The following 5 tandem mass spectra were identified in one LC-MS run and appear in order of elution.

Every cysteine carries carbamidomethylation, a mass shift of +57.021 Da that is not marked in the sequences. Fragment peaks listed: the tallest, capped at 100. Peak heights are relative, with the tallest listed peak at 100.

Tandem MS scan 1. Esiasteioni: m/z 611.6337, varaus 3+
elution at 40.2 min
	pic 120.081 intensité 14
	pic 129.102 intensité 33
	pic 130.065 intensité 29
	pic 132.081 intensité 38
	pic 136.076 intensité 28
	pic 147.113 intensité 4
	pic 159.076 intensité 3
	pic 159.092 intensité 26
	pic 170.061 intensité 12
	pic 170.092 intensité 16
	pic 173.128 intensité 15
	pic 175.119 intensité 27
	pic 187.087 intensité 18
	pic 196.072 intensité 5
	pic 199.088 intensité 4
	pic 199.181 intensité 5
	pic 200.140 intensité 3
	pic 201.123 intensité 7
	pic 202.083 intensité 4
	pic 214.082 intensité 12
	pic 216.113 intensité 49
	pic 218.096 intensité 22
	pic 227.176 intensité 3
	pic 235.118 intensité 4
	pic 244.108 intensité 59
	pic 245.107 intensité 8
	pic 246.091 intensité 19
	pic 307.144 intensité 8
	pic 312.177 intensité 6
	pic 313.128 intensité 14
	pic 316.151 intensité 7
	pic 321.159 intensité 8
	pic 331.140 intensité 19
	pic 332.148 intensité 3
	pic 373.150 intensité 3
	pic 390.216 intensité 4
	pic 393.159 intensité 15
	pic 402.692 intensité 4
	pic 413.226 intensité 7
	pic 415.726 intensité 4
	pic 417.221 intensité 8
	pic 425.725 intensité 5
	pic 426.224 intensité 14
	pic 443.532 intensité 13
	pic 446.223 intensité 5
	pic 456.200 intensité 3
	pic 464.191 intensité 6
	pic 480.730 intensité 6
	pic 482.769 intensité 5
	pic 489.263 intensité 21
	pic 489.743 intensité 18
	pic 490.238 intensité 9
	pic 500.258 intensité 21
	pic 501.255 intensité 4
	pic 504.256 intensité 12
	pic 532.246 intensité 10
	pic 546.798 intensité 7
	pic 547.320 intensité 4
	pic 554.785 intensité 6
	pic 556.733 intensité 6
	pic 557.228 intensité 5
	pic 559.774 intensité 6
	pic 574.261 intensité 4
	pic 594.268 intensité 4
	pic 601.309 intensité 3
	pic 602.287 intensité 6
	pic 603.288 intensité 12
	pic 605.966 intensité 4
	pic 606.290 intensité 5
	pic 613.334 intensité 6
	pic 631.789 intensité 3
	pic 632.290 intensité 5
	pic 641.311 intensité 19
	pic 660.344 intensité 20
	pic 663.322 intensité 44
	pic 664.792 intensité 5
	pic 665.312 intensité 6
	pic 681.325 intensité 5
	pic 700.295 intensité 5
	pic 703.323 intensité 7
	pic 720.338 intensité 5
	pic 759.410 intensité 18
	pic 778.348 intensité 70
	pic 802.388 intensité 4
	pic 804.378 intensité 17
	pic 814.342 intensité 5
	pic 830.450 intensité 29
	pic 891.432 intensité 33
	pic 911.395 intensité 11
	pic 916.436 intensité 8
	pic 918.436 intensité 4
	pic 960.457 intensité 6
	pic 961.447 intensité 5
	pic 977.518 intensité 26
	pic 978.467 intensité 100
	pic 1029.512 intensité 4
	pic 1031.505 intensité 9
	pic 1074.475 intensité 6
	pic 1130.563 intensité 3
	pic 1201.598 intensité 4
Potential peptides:
1) KGEWMAVNLYHNSQR	99%
Mods: none | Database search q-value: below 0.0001 | From protein: C1q domain-containing protein (LOC127369262, A0A8C4H1B5) | Position in protein: 237-251 | Protein's organism: Dicentrarchus labrax
Matched peaks: y1 (175.12), y3 (390.22), y4 (504.26), y5 (641.31), y5(2+) (321.16), y6 (804.38), y6(2+) (402.69), y8 (1031.51), y9 (1130.56), y10 (1201.60), y10(2+) (601.31), b4 (501.26), b5 (632.29), b6 (703.32), b7 (802.39), b8 (916.44), b9 (1029.51), b11(2+) (665.31), prec-NH3(3+) (605.97), imm(Y) (136.08), imm(W) (159.09)

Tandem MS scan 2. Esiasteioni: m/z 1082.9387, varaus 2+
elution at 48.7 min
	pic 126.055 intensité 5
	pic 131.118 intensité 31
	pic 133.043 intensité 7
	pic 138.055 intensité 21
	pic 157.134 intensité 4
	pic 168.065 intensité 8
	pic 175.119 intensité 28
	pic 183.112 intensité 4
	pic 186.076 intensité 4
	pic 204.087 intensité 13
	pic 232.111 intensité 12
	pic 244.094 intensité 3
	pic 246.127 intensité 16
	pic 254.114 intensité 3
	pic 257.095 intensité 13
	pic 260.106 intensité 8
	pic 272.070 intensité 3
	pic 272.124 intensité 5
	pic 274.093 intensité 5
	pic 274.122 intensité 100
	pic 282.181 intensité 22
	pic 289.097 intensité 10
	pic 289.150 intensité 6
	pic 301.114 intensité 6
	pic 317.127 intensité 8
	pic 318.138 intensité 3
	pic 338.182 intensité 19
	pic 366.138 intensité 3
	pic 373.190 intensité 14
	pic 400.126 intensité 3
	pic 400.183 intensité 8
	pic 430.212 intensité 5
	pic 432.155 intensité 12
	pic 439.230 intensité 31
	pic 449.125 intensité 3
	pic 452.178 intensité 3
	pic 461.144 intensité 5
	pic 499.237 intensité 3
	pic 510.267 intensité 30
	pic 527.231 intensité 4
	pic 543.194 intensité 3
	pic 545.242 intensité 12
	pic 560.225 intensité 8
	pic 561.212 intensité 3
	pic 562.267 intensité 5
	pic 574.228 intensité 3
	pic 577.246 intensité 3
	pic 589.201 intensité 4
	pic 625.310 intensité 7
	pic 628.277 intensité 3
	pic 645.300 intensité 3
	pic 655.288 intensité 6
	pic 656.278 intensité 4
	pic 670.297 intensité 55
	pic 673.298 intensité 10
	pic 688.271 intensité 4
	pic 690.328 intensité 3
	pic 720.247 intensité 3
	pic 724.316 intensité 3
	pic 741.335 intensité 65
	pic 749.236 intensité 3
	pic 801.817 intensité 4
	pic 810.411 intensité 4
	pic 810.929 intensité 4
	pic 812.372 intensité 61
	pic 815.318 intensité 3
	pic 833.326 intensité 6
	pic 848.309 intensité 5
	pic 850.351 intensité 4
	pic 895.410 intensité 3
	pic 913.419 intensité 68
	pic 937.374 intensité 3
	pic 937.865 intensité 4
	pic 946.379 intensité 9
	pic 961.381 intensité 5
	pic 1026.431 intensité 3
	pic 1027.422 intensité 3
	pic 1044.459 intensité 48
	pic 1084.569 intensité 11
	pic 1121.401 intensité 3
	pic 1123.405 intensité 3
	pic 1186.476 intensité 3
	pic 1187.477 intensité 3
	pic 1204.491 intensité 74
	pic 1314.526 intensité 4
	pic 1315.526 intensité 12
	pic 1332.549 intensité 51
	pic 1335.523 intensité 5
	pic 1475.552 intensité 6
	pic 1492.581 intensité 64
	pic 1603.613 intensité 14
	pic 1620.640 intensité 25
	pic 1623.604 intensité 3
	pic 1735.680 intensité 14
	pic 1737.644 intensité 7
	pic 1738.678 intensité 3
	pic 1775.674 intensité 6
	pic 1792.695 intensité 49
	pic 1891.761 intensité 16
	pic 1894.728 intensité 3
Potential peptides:
1) LCVGDQCQCMTAACATYR	99%
Mods: only the fixed ones | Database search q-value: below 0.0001
Matched peaks: y1 (175.12), y2 (338.18), y3 (439.23), y4 (510.27), y5 (670.30), y6 (741.34), y7 (812.37), y8 (913.42), y9 (1044.46), y10 (1204.49), y11 (1332.55), y12 (1492.58), y13 (1620.64), y14 (1735.68), y15 (1792.70), y16 (1891.76), y16(2+) (946.38), b2 (274.12), b3 (373.19), b4 (430.21), b5 (545.24), b6 (673.30), b7 (833.33), b8 (961.38), y6-NH3 (724.32), y8-H2O (895.41), y10-H2O (1186.48), y11-NH3 (1315.53), y12-NH3 (1475.55), y13-NH3 (1603.61), y13-H2O(2+) (801.82), y15-NH3 (1775.67), y16-H2O(2+) (937.37), y16-NH3(2+) (937.87), b5-H2O (527.23), b6-H2O (655.29), b6-NH3 (656.28), b7-H2O (815.32), a2 (246.13), a6 (645.30), internal-CV-CO (232.11), internal-DQ (244.09), internal-CV (260.11), internal-VGD (272.12), internal-QC (289.10), internal-GDQ (301.11), internal-CVG (317.13), internal-VGDQ (400.18), internal-CVGD (432.16), internal-CQC (449.13), internal-GDQC (461.14), imm(C(cam)) (133.04), y10-H2O 13C (1187.48)

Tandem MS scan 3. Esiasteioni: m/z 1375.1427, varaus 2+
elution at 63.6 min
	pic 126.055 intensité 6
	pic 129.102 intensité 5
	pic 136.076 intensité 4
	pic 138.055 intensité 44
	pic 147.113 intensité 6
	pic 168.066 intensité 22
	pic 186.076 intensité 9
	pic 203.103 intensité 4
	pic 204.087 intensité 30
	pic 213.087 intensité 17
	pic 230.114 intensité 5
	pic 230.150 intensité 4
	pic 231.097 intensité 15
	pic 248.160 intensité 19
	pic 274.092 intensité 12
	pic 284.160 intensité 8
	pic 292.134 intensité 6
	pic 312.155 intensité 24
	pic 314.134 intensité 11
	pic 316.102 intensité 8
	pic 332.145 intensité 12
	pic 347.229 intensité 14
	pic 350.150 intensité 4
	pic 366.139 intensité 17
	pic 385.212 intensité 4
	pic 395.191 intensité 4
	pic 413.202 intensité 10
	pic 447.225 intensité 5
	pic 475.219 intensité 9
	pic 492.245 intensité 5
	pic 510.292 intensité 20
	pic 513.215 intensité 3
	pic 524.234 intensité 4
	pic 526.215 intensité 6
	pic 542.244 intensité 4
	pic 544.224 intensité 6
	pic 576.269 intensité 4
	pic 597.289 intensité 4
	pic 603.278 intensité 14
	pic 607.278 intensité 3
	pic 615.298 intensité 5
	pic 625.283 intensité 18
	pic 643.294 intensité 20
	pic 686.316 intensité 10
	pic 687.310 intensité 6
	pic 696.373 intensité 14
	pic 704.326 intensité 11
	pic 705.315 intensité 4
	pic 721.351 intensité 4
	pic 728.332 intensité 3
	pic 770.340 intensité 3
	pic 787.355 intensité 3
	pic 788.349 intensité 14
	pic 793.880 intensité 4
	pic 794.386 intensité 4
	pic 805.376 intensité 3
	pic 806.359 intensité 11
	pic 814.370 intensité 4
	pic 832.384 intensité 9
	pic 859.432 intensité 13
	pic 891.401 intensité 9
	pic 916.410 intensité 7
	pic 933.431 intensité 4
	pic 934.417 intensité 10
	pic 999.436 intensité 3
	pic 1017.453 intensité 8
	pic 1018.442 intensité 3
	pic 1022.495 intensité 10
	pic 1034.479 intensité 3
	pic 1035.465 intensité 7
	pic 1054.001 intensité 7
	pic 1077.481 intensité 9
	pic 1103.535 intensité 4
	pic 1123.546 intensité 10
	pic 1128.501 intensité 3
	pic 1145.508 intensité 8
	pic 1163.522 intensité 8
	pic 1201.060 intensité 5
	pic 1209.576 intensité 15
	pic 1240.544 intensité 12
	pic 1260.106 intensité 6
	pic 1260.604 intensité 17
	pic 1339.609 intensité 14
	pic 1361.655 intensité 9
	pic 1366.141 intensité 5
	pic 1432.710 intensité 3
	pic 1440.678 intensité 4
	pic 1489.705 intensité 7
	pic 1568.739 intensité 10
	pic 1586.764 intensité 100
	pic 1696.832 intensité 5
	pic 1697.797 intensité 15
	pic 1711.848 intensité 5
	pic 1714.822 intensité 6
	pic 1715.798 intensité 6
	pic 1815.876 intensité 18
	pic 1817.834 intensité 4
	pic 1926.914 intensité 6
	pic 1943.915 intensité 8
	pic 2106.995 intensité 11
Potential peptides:
1) TETPDVYQTQPGATHTYYWYVTK	99%
Mods: none | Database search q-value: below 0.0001 | From protein: Hephaestin (cp, A0A8C4EIT7) | Position in protein: 826-848 | Protein's organism: Dicentrarchus labrax
Matched peaks: y1 (147.11), y2 (248.16), y3 (347.23), y4 (510.29), y5 (696.37), y6 (859.43), y7 (1022.50), y8 (1123.55), y9 (1260.60), y10 (1361.66), y13 (1586.76), y13(2+) (793.88), y14 (1714.82), y15 (1815.88), y16 (1943.92), y17 (2107.00), y17(2+) (1054.00), y18(2+) (1103.54), y20(2+) (1209.58), y21(2+) (1260.11), b2 (231.10), b3 (332.15), b5 (544.22), b6 (643.29), b7 (806.36), b8 (934.42), b9 (1035.47), b10 (1163.52), y1-H2O (129.10), y2-H2O (230.15), y14-NH3 (1697.80), y16-NH3 (1926.91), y20-NH3(2+) (1201.06), b2-H2O (213.09), b3-H2O (314.13), b5-H2O (526.22), b6-H2O (625.28), b7-H2O (788.35), b8-H2O (916.41), b9-H2O (1017.45), b9-NH3 (1018.44), b10-H2O (1145.51), a2 (203.10), a6 (615.30), prec-H2O(2+) (1366.14), internal-QT (230.11), internal-PDV (312.16), internal-YW (350.15), internal-TPDV (413.20), internal-PDVY (475.22), internal-VYQT (492.25), internal-YYW (513.22), internal-PDVYQ (603.28), internal-PDVYQT (704.33), imm(Y) (136.08), y13(2+) 13C (794.39)

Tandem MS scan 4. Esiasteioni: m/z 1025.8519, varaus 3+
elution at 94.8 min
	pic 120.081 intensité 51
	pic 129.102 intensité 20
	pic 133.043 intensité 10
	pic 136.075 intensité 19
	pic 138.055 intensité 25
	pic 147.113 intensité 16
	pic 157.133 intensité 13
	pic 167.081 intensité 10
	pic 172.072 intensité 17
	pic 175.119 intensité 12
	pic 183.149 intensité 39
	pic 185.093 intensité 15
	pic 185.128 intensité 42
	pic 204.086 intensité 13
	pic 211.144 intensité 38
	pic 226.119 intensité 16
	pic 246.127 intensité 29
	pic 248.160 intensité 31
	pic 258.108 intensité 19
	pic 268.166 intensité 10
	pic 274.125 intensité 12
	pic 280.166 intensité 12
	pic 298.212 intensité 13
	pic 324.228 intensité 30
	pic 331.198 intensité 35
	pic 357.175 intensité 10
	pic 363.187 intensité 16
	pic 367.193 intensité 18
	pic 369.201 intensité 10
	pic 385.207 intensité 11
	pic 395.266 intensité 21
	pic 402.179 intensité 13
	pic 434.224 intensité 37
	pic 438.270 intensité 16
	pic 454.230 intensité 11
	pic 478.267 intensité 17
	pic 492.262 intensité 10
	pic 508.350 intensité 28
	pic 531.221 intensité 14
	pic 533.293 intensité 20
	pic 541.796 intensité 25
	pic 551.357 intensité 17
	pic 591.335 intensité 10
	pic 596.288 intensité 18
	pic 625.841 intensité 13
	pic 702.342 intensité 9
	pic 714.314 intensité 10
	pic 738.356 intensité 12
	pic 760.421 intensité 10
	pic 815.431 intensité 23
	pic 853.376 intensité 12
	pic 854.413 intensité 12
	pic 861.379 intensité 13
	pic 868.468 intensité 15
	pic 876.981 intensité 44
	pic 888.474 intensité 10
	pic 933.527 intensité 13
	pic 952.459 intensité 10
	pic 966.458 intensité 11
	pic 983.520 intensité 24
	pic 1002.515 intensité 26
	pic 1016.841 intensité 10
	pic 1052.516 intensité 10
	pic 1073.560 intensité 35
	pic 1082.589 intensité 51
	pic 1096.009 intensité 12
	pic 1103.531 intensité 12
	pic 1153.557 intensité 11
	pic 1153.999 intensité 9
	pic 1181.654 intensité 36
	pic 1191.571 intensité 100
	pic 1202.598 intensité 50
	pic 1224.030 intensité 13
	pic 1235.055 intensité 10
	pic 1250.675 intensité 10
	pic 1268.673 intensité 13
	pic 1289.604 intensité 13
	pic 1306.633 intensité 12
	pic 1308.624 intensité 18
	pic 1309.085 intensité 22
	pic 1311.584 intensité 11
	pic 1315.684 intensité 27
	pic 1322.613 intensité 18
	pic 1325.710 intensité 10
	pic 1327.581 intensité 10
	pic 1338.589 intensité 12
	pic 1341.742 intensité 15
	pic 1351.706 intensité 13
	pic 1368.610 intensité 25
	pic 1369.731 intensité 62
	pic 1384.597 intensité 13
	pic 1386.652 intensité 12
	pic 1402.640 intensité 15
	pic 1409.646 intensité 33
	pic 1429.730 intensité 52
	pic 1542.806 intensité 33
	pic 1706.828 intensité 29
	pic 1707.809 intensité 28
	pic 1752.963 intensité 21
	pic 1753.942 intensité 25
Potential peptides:
1) SSEELRIPAVVSTPSISMPQLDMEFPSK	99%
Mods: none | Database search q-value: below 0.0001 | From protein: Vitellogenin domain-containing protein (pum2, A0A8C4GTF6) | Position in protein: 1231-1258 | Protein's organism: Dicentrarchus labrax
Matched peaks: y1 (147.11), y3 (331.20), y4 (478.27), y6 (738.36), y7 (853.38), y8 (966.46), y10 (1191.57), y10(2+) (596.29), y11 (1322.61), y12 (1409.65), y15 (1706.83), b6 (702.34), b7 (815.43), b9 (983.52), b9(2+) (492.26), b10 (1082.59), b10(2+) (541.80), b11 (1181.65), b11(2+) (591.34), b12 (1268.67), b13 (1369.73), b17 (1753.94), y1-H2O (129.10), b12-H2O (1250.68), b12-H2O(2+) (625.84), b13-H2O (1351.71), b17-H2O(2+) (868.47), a13 (1341.74), internal-PAV (268.17), internal-QLD (357.18), internal-VSTP (385.21), internal-PQLD (454.23), internal-PQLDME (714.31), imm(F) (120.08)

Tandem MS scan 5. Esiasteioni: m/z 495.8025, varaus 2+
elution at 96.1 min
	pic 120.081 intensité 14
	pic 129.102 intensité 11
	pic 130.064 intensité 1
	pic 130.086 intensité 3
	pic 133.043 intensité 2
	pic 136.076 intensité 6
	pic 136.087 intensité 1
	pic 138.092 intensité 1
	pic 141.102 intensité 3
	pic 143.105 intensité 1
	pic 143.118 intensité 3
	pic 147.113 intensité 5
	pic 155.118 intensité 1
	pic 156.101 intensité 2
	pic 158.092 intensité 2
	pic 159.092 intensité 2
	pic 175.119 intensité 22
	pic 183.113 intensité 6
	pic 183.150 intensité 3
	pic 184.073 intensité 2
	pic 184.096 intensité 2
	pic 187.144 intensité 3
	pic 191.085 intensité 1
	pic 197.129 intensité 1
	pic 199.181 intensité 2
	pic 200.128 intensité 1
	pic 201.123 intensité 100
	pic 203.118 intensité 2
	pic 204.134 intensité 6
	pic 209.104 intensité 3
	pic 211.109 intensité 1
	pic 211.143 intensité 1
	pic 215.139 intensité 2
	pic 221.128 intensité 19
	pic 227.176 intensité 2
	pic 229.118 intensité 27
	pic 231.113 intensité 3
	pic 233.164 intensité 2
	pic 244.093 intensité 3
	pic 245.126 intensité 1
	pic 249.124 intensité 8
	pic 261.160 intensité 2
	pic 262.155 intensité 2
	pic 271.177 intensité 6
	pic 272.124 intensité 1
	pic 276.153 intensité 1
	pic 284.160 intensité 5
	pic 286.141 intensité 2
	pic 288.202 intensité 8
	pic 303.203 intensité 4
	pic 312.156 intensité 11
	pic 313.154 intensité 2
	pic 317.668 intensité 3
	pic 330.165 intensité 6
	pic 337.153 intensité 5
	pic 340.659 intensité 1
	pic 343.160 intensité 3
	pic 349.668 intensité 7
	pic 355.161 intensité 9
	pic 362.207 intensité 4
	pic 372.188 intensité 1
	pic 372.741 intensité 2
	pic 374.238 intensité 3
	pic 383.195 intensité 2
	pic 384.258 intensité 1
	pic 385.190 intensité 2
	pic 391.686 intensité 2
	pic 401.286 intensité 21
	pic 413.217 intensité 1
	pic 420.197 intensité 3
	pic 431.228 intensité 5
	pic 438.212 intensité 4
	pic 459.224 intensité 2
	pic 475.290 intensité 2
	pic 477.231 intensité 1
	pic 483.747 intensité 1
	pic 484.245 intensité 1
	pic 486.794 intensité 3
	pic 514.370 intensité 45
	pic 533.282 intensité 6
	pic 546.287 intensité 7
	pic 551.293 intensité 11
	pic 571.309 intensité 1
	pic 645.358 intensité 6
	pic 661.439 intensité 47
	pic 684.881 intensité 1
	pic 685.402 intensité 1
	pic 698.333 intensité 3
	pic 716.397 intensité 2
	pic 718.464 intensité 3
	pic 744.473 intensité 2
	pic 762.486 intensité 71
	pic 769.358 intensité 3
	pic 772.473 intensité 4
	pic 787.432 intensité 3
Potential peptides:
1) DLTFLILR	99%
Mods: none | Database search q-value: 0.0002 | From protein: Vitellogenin domain-containing protein (pum2, A0A8C4GTF6) | Position in protein: 454-461 | Protein's organism: Dicentrarchus labrax
Matched peaks: y1 (175.12), y2 (288.20), y3 (401.29), y4 (514.37), y5 (661.44), y6 (762.49), b2 (229.12), b3 (330.17), b4 (477.23), y1-NH3 (158.09), y2-NH3 (271.18), y3-NH3 (384.26), y6-H2O (744.47), y6-H2O(2+) (372.74), b2-H2O (211.11), b3-H2O (312.16), b4-H2O (459.22), a2 (201.12), prec-H2O(2+) (486.79), internal-LT-CO (187.14), internal-LT-H2O (197.13), internal-LI-CO (199.18), internal-LT (215.14), internal-TF-CO (221.13), internal-LI (227.18), internal-TF-H2O (231.11), internal-FL-CO (233.16), internal-TF (249.12), internal-FL (261.16), internal-LTF (362.21), internal-LTFL (475.29), imm(F) (120.08)
Probable second peptide in the scan: AHGATIM[+15.9949]AAVGDAVGK/3 at m/z 495.59, with y1 (147.11), y2 (204.13), b2 (209.10), y3 (303.20), y4 (374.24), b5 (438.21), y6 (546.29), b6 (551.29), y7 (645.36), y8 (716.40), y9 (787.43)

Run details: The sample was taken from Dicentrarchus labrax. The study characterises the serum proteome of European sea bass by shotgun proteomics and compares serum from fish vaccinated against red-spotted grouper nervous necrosis nodavirus (RGNNV) with serum from unvaccinated fish. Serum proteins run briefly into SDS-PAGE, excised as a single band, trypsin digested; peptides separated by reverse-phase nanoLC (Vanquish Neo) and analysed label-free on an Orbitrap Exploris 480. Sample conditions: material: blood serum. Protease for the digest: trypsin. The spectra were recorded on Orbitrap Exploris 480.